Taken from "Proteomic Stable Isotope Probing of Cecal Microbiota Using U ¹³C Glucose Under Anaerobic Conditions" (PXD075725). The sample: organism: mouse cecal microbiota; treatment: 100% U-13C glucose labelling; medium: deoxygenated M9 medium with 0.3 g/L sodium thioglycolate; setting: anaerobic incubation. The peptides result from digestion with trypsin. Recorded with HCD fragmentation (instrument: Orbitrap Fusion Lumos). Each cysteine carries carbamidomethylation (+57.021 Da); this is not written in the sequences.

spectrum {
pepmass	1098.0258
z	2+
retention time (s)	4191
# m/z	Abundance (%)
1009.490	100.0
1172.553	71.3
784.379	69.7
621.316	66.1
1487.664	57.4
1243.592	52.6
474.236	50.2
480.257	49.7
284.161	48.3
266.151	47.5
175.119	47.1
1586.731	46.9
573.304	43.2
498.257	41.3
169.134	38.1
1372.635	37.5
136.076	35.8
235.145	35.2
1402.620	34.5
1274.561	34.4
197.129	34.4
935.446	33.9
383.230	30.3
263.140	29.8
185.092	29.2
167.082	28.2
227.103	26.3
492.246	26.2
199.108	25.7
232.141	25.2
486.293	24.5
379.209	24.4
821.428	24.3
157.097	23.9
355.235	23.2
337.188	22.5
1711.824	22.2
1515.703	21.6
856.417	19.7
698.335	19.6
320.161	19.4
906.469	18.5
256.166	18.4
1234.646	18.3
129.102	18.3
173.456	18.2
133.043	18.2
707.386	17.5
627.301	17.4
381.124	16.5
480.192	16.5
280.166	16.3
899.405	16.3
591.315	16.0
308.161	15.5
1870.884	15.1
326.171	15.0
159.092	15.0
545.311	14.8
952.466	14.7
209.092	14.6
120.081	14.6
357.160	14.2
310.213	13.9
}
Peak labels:
| m/z | ion |
|---|---|
| 175.119 | y1 +R |
| 232.141 | y2 +G |
| 379.209 | y3 +F |
| 480.257 | y4 +T |
| 707.386 | y6 +NI |
| 821.428 | y7 +N |
| 1009.490 | y9 +GM |
| 1172.553 | y10 +Y |
| 1372.635 | y12 +EA |
| 1487.664 | y13 +D |
| 1586.731 | y14 +V |
| 935.446 | y17²⁺ +PSV |
| 227.103 | b2 +EP |
| 326.171 | b3 +V |
| 952.466 | b9 |
| 1243.592 | b12 +AYG |
| 209.092 | b2-H2O |
| 308.161 | b3-H2O |
| 492.246 | b5-H2O |
| 591.315 | b6-H2O |
| 199.108 | a2 |
| 157.097 | int(PS-CO) |
| 167.082 | int(PS-H2O) |
| 169.134 | int(PV-CO) |
| 185.092 | int(PS) |
| 197.129 | int(PV) |
| 266.151 | int(VPS-H2O) |
| 284.161 | int(VPS) |
| 383.230 | int(VPSV) |
| 498.257 | int(PSVVD) |
| 627.301 | int(PSVVDE) |
| 120.081 | immonium F |
| 136.076 | immonium Y |
Likeliest peptide: EPVPSVVDEAYGMNNITFGR - high
Theoretical neutral mass: 2194.0365 Da; Precursor mass error: +0.3 ppm; Share of listed intensity explained: 59%; Bond coverage: 15 of 19; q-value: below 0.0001; Neutral mass: 2194.037 Da